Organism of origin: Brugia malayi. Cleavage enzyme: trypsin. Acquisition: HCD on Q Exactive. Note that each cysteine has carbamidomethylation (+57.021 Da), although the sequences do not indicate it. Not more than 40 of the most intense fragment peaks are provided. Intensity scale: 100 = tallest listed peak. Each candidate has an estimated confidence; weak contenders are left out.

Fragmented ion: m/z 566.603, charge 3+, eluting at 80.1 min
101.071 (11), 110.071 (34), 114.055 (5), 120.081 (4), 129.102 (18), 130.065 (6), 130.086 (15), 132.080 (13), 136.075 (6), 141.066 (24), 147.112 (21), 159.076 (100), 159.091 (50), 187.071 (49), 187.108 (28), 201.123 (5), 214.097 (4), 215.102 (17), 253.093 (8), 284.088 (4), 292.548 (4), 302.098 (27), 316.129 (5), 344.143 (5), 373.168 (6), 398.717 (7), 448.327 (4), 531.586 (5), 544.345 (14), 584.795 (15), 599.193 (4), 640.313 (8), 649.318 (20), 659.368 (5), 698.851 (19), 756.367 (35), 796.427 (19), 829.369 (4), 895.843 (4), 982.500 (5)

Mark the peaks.
y1	147.112
y5	544.345
y6	659.368
y7	796.427
y7 2+	398.717
y8	982.500
y9 2+	584.795
y10 2+	649.318
y11 2+	698.851
y12 2+	756.367
b2	187.071
b3	302.098
y1-H2O	129.102
y1-NH3	130.086
y10-H2O 2+	640.313
b3-H2O	284.088
a2	159.076
int(DV-CO)	187.108
int(DV)	215.102
int(HD)	253.093
int(EW)	316.129
int(DVE)	344.143
imm(Q)	101.071
imm(H)	110.071
imm(W)	159.091

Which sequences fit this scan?
DADVEWWHDGVQIK
Probability: 99%